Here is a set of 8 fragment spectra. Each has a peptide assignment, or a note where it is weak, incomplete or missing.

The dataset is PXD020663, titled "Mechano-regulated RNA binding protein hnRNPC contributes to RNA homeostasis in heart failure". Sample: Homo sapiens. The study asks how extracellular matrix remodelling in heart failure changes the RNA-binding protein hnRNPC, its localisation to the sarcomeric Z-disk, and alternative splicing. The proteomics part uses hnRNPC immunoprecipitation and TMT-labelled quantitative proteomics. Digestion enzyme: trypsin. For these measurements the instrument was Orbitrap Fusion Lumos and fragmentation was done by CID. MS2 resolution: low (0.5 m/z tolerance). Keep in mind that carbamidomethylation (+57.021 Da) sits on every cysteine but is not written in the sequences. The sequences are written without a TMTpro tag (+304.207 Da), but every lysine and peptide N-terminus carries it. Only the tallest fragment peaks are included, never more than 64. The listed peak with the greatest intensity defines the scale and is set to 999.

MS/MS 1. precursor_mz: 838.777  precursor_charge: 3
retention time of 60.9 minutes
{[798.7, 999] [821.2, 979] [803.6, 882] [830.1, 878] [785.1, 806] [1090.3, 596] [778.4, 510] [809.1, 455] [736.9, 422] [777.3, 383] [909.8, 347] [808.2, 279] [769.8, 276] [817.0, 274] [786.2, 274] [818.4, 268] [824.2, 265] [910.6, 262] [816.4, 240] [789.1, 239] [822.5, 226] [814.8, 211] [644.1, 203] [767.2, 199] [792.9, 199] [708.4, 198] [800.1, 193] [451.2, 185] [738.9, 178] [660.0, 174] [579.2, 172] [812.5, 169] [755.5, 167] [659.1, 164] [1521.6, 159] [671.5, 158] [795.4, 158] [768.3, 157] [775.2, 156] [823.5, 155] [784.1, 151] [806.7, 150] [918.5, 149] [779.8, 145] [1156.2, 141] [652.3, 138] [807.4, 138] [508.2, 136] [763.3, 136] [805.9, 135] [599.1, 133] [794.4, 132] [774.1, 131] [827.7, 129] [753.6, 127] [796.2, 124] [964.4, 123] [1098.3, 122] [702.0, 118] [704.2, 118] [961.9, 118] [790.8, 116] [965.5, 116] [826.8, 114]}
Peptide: unidentified

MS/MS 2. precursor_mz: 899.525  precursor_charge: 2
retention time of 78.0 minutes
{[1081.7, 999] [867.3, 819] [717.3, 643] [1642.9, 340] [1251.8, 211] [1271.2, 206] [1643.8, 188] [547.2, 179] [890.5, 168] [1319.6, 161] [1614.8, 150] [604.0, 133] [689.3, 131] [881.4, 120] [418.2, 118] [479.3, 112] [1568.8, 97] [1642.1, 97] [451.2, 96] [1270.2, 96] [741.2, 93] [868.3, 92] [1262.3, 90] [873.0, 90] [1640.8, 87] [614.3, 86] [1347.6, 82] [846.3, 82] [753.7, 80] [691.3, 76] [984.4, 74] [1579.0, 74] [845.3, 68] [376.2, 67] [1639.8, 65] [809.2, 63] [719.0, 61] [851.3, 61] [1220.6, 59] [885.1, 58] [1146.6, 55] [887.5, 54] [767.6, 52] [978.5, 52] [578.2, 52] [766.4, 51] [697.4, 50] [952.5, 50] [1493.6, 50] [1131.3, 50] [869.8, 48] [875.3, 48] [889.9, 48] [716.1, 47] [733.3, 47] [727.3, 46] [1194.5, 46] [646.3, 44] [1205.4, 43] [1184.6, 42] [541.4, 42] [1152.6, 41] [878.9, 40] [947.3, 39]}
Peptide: LEGLPPSWYK
Match probability: 95%
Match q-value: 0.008; From protein: Polyglutamine-binding protein 1 (PQBP1, O60828); Protein positions: 45-54; Residues whose order the peaks leave open: S7-W8
Peak identities: [(418.2, "b1+"), (451.2, "y1+"), (541.4, "y6++"), (547.2, "b2+"), (604.0, "b3+"), (614.3, "y2+"), (689.3, "a4+"), (717.3, "b4+"), (887.5, "y4+"), (890.5, "precursor-H2O++"), (984.4, "y5+"), (1081.7, "y6+"), (1184.6, "b8+"), (1194.5, "y7+"), (1251.8, "y8+"), (1319.6, "a9+"), (1347.6, "b9+")]

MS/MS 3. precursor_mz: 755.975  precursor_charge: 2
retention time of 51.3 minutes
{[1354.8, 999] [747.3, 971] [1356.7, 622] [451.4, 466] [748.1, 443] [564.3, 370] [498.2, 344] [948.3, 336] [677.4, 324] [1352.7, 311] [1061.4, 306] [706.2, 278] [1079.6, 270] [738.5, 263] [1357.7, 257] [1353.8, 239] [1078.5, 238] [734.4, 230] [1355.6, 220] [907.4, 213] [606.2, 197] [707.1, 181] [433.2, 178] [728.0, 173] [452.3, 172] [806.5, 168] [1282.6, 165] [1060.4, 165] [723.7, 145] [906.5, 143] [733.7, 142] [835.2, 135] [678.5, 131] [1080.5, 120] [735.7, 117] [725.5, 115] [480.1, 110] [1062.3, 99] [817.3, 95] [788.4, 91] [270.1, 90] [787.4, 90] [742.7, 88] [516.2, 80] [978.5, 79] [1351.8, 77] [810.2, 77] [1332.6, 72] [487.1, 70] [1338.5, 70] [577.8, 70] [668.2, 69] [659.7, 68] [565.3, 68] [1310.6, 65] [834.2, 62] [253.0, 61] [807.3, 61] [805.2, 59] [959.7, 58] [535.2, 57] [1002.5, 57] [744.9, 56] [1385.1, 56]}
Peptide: QTATQLLK
Match probability: 90%
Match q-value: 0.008; From protein: Large ribosomal subunit protein eL8 (RPL7A, P62424); Protein positions: 90-97; Residues whose order the peaks leave open: T2-A3
Peak identities: [(433.2, "b1+ or y1-H2O+"), (451.4, "y1+"), (452.3, "y1+ isotope"), (516.2, "b2-H2O+"), (564.3, "y2+"), (565.3, "y2+ isotope"), (677.4, "y3+"), (678.5, "y3+ isotope"), (706.2, "b4+"), (747.3, "precursor-H2O++"), (788.4, "y4-NH3+"), (817.3, "b5-NH3+"), (834.2, "b5+"), (906.5, "y5+"), (959.7, "y6-H2O+"), (1060.4, "b7+"), (1078.5, "y7+")]

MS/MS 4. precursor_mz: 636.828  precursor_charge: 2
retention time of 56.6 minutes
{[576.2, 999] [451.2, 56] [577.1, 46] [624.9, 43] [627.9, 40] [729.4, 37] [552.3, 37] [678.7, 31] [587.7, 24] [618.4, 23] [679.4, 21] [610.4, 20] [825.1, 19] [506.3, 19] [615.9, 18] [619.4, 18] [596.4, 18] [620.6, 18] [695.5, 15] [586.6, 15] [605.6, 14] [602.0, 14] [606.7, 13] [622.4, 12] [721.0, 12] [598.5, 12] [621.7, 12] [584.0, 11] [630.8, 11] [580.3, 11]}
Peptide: no confident match

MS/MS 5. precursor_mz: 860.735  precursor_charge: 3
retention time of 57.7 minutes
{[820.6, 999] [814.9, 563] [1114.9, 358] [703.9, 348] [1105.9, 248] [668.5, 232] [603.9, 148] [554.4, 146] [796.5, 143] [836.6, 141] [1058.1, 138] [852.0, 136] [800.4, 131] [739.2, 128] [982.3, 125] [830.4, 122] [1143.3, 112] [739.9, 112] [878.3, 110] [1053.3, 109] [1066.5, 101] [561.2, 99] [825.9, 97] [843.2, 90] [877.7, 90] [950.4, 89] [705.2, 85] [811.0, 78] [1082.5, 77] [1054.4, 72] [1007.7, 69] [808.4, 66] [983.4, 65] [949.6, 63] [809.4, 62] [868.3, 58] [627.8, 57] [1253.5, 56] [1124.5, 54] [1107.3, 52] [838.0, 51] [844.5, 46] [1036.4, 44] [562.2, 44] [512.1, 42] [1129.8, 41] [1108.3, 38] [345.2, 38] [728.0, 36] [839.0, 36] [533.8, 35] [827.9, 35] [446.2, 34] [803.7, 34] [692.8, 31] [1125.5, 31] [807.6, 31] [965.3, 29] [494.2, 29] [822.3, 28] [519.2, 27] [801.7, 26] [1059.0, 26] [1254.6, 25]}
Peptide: unknown

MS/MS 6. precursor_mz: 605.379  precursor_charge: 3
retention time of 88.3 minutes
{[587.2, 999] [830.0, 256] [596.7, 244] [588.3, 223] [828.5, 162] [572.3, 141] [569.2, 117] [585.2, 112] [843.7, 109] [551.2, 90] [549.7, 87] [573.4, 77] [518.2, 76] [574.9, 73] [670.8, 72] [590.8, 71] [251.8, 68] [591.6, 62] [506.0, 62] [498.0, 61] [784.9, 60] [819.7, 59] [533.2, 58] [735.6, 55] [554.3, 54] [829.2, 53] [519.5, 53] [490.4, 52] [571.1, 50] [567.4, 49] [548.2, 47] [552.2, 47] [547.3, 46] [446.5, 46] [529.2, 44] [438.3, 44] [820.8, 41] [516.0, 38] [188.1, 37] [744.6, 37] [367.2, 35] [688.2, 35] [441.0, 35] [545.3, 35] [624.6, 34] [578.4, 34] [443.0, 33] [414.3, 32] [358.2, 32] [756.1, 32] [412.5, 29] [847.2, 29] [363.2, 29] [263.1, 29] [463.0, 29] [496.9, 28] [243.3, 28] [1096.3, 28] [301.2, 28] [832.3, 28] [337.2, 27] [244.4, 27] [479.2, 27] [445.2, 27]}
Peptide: none found

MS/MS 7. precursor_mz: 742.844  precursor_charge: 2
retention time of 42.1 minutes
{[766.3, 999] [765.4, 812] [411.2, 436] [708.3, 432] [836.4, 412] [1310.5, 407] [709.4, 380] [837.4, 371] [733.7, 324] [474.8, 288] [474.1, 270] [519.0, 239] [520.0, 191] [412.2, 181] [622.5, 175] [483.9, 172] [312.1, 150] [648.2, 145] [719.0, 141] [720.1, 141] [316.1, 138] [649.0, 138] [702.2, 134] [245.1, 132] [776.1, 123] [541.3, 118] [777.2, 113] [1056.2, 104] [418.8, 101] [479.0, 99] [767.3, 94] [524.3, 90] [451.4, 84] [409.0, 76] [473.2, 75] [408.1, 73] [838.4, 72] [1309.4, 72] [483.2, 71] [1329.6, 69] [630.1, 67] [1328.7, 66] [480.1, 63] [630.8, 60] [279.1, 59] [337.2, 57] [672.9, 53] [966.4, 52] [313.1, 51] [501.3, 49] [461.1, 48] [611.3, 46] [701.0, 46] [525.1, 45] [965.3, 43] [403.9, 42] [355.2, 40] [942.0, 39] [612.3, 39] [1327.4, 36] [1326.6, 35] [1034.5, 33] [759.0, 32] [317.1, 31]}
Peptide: unidentified

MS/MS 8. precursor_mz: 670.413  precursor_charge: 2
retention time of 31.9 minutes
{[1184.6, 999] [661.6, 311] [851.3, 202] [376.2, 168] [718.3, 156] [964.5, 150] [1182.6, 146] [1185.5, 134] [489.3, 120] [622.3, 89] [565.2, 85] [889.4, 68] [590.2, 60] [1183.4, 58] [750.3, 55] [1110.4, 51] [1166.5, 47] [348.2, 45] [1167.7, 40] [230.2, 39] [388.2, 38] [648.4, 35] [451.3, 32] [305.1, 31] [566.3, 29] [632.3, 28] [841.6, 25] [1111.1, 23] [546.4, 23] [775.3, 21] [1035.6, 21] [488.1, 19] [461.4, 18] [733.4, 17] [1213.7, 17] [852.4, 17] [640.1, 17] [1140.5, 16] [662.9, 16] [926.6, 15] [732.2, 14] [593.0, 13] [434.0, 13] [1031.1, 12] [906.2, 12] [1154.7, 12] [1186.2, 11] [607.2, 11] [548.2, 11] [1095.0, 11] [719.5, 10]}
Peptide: AITQGNK
Match probability: 95%
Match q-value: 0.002; From protein: Myosin-binding protein C, cardiac-type (MYBPC3, Q14896); Protein positions: 686-692; Residues whose order the peaks leave open: none
Peak identities: [(348.2, "a1+"), (376.2, "b1+"), (451.3, "y1+"), (489.3, "b2+"), (565.2, "y2+"), (566.3, "y2+ isotope"), (590.2, "b3+"), (622.3, "y3+"), (661.6, "precursor-H2O++"), (718.3, "b4+"), (719.5, "b4+ isotope"), (750.3, "y4+"), (775.3, "b5+"), (851.3, "y5+"), (852.4, "y5+ isotope"), (889.4, "b6+"), (964.5, "y6+")]